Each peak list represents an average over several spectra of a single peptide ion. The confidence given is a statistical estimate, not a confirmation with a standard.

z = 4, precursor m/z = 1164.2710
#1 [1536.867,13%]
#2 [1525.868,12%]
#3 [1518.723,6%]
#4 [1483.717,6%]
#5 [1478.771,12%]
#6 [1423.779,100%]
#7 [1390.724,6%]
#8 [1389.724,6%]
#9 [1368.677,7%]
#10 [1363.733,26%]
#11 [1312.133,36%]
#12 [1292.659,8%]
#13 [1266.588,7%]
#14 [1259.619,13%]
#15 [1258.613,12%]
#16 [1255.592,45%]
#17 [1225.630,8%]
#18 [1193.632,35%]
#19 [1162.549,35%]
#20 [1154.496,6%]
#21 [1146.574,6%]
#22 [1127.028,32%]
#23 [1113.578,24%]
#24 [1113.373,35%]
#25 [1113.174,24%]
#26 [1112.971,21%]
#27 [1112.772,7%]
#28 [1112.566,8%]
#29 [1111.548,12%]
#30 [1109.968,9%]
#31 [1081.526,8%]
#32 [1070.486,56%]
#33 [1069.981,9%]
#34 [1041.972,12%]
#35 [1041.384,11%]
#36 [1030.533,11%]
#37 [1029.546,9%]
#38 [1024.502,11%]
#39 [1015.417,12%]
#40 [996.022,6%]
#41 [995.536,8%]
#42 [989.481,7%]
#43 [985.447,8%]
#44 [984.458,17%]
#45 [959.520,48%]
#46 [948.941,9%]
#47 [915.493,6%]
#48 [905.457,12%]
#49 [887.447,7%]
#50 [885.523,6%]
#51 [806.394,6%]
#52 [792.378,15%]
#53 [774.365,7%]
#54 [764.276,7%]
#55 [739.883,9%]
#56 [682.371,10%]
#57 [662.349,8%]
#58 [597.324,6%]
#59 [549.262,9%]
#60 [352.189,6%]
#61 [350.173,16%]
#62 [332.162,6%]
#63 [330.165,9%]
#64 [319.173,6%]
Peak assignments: {"y3": 319.173, "y5": 549.262, "y6": 662.349, "y9": 959.520, "y11": 1193.632, "y11^2+": 597.324, "y13": 1363.733, "y13^2+": 682.371, "y14": 1478.771, "y14^2+": 739.883, "y17^2+": 948.941, "y18^2+": 984.458, "y19^2+": 1041.972, "y20^2+": 1070.486, "y21^2+": 1127.028, "y22^2+": 1162.549, "y23^2+": 1255.592, "y24^2+": 1312.133, "y25^2+": 1368.677, "y28^2+": 1518.723, "b7": 764.276, "b9": 1041.384}
Best match: SQSDC[Carbamidomethyl]SVNYGLN[Deamidated]EYAN[Deamidated]NIIWAIGDAC[Carbamidomethyl]EEN[Deamidated]GLPHPTVITESGR
Probability: 0.35
Not ruled out: SQSDC[Carbamidomethyl]SVNYGLN[Deamidated]EYANN[Deamidated]IIWAIGDAC[Carbamidomethyl]EEN[Deamidated]GLPHPTVITESGR 0.25; SQSDC[Carbamidomethyl]SVNYGLNEYAN[Deamidated]N[Deamidated]IIWAIGDAC[Carbamidomethyl]EEN[Deamidated]GLPHPTVITESGR 0.10; SQSDC[Carbamidomethyl]SVN[Deamidated]YGLNEYAN[Deamidated]NIIWAIGDAC[Carbamidomethyl]EEN[Deamidated]GLPHPTVITESGR 0.05; something unlisted 0.25
These differ only in where the modification sits.

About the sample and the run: The biological material was derived from Escherichia coli. Fragmentation by HCD.